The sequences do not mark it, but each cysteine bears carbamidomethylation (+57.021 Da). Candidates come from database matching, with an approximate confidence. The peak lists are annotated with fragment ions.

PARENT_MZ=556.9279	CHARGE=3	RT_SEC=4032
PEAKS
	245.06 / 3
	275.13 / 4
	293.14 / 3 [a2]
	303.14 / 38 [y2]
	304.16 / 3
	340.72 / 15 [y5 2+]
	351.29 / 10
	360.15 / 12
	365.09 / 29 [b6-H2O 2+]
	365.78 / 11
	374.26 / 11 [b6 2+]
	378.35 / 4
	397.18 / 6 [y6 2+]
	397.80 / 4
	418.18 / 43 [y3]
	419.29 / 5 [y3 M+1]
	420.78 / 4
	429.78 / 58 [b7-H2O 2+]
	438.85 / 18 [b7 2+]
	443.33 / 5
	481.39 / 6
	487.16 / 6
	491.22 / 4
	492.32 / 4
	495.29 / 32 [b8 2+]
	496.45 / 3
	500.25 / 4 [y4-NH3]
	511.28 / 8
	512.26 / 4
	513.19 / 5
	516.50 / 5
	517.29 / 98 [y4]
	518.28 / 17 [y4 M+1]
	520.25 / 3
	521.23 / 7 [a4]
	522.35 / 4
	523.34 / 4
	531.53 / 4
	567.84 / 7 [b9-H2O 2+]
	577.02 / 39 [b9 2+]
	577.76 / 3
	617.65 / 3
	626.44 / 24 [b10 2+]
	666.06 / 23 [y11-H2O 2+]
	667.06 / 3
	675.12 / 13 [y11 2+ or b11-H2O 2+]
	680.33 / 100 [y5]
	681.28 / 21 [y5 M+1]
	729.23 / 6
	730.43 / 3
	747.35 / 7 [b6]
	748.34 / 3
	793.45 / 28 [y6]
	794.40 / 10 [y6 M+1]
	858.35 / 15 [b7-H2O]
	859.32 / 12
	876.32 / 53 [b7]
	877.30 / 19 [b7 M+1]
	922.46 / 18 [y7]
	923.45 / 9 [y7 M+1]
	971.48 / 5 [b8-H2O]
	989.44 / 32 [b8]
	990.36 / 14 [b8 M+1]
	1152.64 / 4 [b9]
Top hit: [Delta:H(2)C(2)]-FM[Oxidation]NNPTEIYVDQR
How sure: fairly high
Modified residues: an acetaldehyde adduct on the N-terminus and oxidation on M2 | Theoretical neutral mass: 1667.7614 Da | Precursor error: +0.3 ppm | Explained intensity: 84% | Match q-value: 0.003 | Protein: RNA helicase (TCDM_04204, V5B1V6) | Protein's organism: Trypanosoma cruzi | Neutral mass: 1667.762 Da

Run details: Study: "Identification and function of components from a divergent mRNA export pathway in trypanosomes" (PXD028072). organism=Trypanosoma cruzi Dm28c. Experimental condition: strain: Dm28c; treatment: pull-down bait TcSub2. Proteolysis: trypsin. The instrument in this experiment was LTQ Orbitrap XL ETD. MS2 resolution: low (0.5 m/z tolerance).